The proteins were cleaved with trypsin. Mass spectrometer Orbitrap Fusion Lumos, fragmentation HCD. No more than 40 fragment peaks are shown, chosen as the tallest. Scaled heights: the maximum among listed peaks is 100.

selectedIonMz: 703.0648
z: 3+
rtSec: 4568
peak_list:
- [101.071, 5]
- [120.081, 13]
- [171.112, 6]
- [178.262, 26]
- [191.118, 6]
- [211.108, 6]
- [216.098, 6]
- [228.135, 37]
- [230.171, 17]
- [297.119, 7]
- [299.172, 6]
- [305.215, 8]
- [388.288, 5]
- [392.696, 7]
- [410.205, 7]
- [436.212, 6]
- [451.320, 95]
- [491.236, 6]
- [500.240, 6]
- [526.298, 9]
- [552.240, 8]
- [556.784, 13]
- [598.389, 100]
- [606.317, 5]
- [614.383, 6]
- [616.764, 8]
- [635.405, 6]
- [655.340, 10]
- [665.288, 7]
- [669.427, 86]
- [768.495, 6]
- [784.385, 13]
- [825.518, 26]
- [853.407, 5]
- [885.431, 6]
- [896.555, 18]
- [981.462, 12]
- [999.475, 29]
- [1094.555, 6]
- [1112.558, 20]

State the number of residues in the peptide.
The peptide has 18 residues.

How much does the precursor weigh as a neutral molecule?
It comes to 2106.173 Da, via (m/z − 1.00728) × 3.

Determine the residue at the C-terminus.
That is lysine (K).

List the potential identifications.
VQGGALEESQLVAGVAFK[+304.2071] (99%)

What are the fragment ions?
imm Q (101.071), imm F (120.081), int(VA) (171.112), b2-NH3 (211.108), int(SQ) (216.098), b2 (228.135), int(GGAL) (299.172), cleaved tag (305.215), y1 (451.320), b6 (526.298), y2 (598.389), b7 (655.340), y3 (669.427), y4 (768.495), b8 (784.385), y5 (825.518), b9-H2O (853.407), y6 (896.555), b10-H2O (981.462), b10 (999.475), b11-H2O (1094.555), b11 (1112.558)